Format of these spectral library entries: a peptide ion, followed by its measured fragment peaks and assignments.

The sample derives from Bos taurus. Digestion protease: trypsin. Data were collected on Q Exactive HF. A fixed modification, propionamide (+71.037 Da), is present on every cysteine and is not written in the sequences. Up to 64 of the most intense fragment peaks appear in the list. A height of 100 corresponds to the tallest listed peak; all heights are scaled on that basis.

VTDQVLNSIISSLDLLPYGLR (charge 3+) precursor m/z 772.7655
605.339 , 100 (y(5))
946.533 , 46 (y(8))
718.426 , 31 (y(6))
831.508 , 19 (y(7))
1233.685 , 17 (y(11))
970.520 , 13 (b(9))
201.122 , 12 (b(2))
175.119 , 11 (y(1))
444.211 , 10 (b(4))
403.183 , 9 (SSLD internal)
1059.623 , 9 (y(9))
303.175 , 9 (y(5) 2+)
543.276 , 9 (b(5))
857.437 , 9 (b(8))
1359.812 , 8
952.506 , 8 (b(9)-H2O)
1049.610 , 8
656.359 , 8 (b(6))
173.128 , 7 (a(2))
316.150 , 7 (b(3))
839.427 , 7 (b(8)-H2O)
1346.766 , 7 (y(12))
588.316 , 6 (y(5)-NH3)
1146.650 , 6 (y(10))
936.521 , 6
725.386 , 5
315.166 , 5 (LNS internal)
508.286 , 5 (y(4))
229.119 , 5 (LD internal)
345.141 , 5 (TDQ internal)
270.145 , 5
516.266 , 5
935.505 , 5
1083.606 , 5 (b(10))
840.415 , 4 (b(8)-NH3)
165.091 , 4
770.410 , 4 (b(7))
498.256 , 4
865.491 , 4
244.092 , 4 (DQ internal)
428.252 , 4 (LNSI internal)
303.552 , 4
1148.685 , 4
185.092 , 4
838.460 , 4
420.216 , 4
754.391 , 4
542.305 , 4
1358.816 , 4
1048.600 , 3
684.381 , 3
1347.790 , 3
272.173 , 3
476.756 , 3
605.452 , 3
638.351 , 3 (b(6)-H2O)
211.145 , 3 (LP internal)
753.372 , 3 (b(7)-NH3)
183.113 , 3 (b(2)-H2O)
183.150 , 3 (LP-CO internal)
298.139 , 3 (b(3)-H2O)
429.231 , 3 (SLDL internal)
639.343 , 3 (b(6)-NH3)
1348.753 , 3
Assignment confidence: 99%

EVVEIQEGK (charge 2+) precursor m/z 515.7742
72.081 , 100 (Imm-V)
201.123 , 84 (a(2))
229.118 , 67 (b(2))
703.360 , 49 (y(6))
574.318 , 46 (y(5))
802.427 , 36 (y(7))
183.113 , 32
333.177 , 25 (y(3))
204.134 , 24 (y(2))
461.237 , 20 (y(4))
310.176 , 18 (b(3)-H2O)
86.097 , 17 (Imm-L/I)
444.208 , 16 (y(4)-NH3)
102.055 , 14 (a(1))
211.107 , 14 (b(2)-H2O)
315.166 , 11 (y(3)-H2O)
147.113 , 10 (y(1))
129.102 , 9 (y(1)-H2O)
212.980 , 9
439.219 , 8 (b(4)-H2O)
443.224 , 8 (y(4)-H2O)
685.344 , 7 (y(6)-H2O)
282.182 , 7
258.110 , 7 (QE internal)
803.445 , 7
84.045 , 7 (Imm-E-H2O)
242.151 , 6 (IQ internal)
1023.161 , 6
462.231 , 6
715.343 , 6
383.426 , 6
175.021 , 5
489.269 , 5
101.417 , 5
81.436 , 4
Assignment confidence: 99%

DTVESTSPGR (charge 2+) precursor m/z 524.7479
175.119 , 100 (y(1))
604.304 , 65 (y(6))
733.343 , 60 (y(7))
110.072 , 48
84.081 , 40
515.235 , 35
298.138 , 35 (b(3)-H2O)
212.971 , 35
86.097 , 31
217.081 , 31 (b(2))
199.071 , 27 (b(2)-H2O)
129.102 , 25
273.118 , 24
507.222 , 20
516.247 , 20
517.269 , 20 (y(5))
329.190 , 19 (y(3))
229.118 , 19 (VE internal)
832.404 , 18 (y(8))
147.112 , 17
225.097 , 17
189.087 , 16 (a(2))
416.221 , 15 (y(4))
173.129 , 15 (TV-CO internal)
201.122 , 15 (TV internal)
912.435 , 14
506.729 , 13
130.096 , 12
84.044 , 11 (Imm-E-H2O)
894.431 , 11
288.200 , 11
473.280 , 11
212.950 , 11
207.112 , 10
270.143 , 10
369.767 , 10
144.066 , 10
494.229 , 10
155.080 , 10 (PG internal)
940.613 , 10
895.391 , 10
88.039 , 9 (a(1))
99.456 , 8
74.060 , 8 (Imm-T)
102.054 , 8 (Imm-E)
80.330 , 8
Assignment confidence: 99%

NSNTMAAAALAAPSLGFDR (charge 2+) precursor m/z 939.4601
791.401 , 100 (y(7))
933.477 , 89 (y(9))
862.440 , 64 (y(8))
1117.604 , 60 (y(11))
1188.640 , 58 (y(12))
1330.712 , 53 (y(14))
1046.564 , 48 (y(10))
1259.672 , 42 (y(13))
175.118 , 20 (y(1))
417.172 , 18 (b(4))
815.332 , 17 (b(9)-NH3)
399.161 , 17 (b(4)-H2O)
1461.739 , 16 (y(15))
863.433 , 15
202.082 , 12 (b(2))
212.964 , 12
727.276 , 10
602.221 , 10 (b(6)-NH3)
744.292 , 10 (b(8)-NH3)
494.233 , 9 (y(4))
216.099 , 9 (NT internal)
1448.743 , 9
672.277 , 9 (b(7)-H2O)
832.353 , 8 (b(9))
455.185 , 7
743.312 , 7 (b(8)-H2O)
601.235 , 7 (b(6)-H2O)
928.428 , 7 (b(10)-NH3)
285.116 , 7
619.249 , 7 (b(6))
530.199 , 7 (b(5)-H2O)
212.984 , 6
161.706 , 6
290.145 , 6 (y(2))
303.546 , 6
395.173 , 5
Assignment confidence: 99%

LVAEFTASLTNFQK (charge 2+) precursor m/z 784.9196
213.159 , 100 (b(2))
120.081 , 95 (Imm-F)
185.165 , 89 (a(2))
212.974 , 62
244.167 , 52
908.481 , 49 (y(8))
637.329 , 47 (y(5))
1009.535 , 46 (y(9))
136.076 , 42
201.088 , 42 (AE internal)
147.114 , 42 (y(1))
129.103 , 41 (y(1)-H2O)
183.150 , 40
837.448 , 39 (y(7))
175.119 , 39
1285.650 , 39 (y(11))
341.219 , 38
767.414 , 32
130.086 , 30 (y(1)-NH3)
284.196 , 30 (b(3))
197.129 , 29
1156.610 , 28 (y(10))
1299.377 , 27
750.410 , 27 (y(6))
330.179 , 27
462.235 , 27
211.145 , 26
110.072 , 24
173.130 , 24
220.379 , 24
187.146 , 24
1356.692 , 24 (y(12))
218.489 , 24
1600.135 , 23
688.415 , 23
228.132 , 23
199.107 , 22
242.150 , 21
183.113 , 21
319.997 , 21
133.086 , 20
Assignment confidence: 99%